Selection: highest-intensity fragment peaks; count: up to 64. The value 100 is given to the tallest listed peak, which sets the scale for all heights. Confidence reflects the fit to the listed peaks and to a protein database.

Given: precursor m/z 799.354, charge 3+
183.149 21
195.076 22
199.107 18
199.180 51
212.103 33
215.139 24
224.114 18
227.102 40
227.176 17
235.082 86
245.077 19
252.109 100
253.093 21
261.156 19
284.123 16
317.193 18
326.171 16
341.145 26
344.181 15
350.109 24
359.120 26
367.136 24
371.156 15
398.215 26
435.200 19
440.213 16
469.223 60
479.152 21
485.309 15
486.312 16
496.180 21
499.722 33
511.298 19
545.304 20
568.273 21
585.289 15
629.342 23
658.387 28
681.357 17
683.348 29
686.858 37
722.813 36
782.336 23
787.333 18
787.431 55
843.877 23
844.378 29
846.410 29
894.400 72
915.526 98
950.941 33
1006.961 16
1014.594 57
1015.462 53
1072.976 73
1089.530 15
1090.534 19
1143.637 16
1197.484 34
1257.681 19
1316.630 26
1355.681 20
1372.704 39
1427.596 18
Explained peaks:
mz,ion
469.223,y3
435.200,y6^2+
499.722,y7^2+
722.813,y11^2+
787.333,y12^2+
843.877,y13^2+
894.400,y14^2+
950.941,y15^2+
1015.462,y16^2+
1072.976,y17^2+
252.109,b2
367.136,b3
496.180,b4
1197.484,y9-NH3
1427.596,y11-NH3
235.082,b2-NH3
350.109,b3-NH3
479.152,b4-NH3
224.114,a2
215.139,int(LT)
245.077,int(DE)
253.093,int(HD)
326.171,int(ELT-H2O)
344.181,int(ELT)
844.378,y13^2+ isotope
First choice: NHDELTLEMVTDEERDYMR
Confidence in the match: very high, 99%
PTMs: none; Theoretical neutral mass: 2395.0420 Da; Explained intensity: 46%; Bond coverage: 10 of 18; Order not fixed by the main ion series: N1-H2, M9-D12, E14-D16, Y17-R19
Another precursor seems to contribute: LIDNEVKEIVEAAR (2+), giving b2 227.176, y3 317.193, y5 545.304, b5 585.289, y6 658.387, y7 787.431, y8 915.526, y9 1014.594, y10 1143.637, y11 1257.681, y12 1372.704

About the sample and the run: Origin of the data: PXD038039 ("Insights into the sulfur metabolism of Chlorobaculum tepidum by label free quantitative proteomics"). Derived from Chlorobaculum tepidum TLS. The peptides result from digestion with trypsin. Fragmented using HCD.